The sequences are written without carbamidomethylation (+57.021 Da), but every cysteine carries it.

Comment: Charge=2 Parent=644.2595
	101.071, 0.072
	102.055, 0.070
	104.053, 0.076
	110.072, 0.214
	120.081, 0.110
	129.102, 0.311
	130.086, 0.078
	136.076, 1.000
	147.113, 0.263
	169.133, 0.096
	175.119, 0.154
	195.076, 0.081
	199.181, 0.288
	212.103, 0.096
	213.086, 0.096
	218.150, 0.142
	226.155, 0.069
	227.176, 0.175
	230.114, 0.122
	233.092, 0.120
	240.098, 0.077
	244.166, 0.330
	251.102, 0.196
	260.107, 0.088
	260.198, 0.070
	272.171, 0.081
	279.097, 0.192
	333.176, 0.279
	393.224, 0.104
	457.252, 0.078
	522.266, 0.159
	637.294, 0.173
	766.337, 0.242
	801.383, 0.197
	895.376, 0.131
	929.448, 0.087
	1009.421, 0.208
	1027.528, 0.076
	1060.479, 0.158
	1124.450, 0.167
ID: YDNEEDEAFR
Probability correct: 99%
Chemical formula: C54H74N14O23 | Share of listed intensity explained: 43% | Bonds covered: 8 of 9 | Protein match: Eukaryotic translation initiation factor 3 subunit D (EIF3d, D8LNN8) | Location: 82-91 | Measured neutral mass: 1286.504 Da | Stretches of unproven order: A8-F9
Ion assignments: {"175.12": "y1", "393.22": "y3", "522.27": "y4", "637.29": "y5", "766.34": "y6", "895.38": "y7", "1009.42": "y8", "1124.45": "y9", "279.10": "b2", "251.10": "a2", "102.06": "Imm-E", "120.08": "Imm-F", "136.08": "Imm-Y"}
Likely interfering peptide: LIMQTQDANPR, charge 2, m/z 643.83; its peaks: b2 227.18, y2 272.17, y4 457.25, y7 801.38, y8 929.45, y9 1060.48

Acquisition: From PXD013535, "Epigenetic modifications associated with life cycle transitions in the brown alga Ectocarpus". Species: Ectocarpus siliculosus. Proteins were proteolysed with trypsin. The instrument was Q Exactive HF-X, and the fragmentation method was HCD.